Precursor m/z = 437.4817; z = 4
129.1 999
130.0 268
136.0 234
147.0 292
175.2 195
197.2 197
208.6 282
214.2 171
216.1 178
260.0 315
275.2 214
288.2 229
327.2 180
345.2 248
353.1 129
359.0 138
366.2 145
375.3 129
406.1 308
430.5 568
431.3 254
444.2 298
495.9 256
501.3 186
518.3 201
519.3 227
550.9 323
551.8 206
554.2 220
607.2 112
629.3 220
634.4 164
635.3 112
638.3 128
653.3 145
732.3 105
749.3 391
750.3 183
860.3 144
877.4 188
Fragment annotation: nothing assigned
Proposed sequence: no confident match

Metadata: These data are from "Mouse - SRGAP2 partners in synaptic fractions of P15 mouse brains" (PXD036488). The sample was obtained from Mus musculus. The sample: strain: Swiss; material: brain synaptic membrane fraction; time: postnatal day 15; extract: co-immunoprecipitation, on-bead tryptic digest. The digestion used trypsin. Spectra were recorded on Orbitrap Fusion using HCD fragmentation. Fragments were measured at unit resolution, so match them within 0.5 m/z.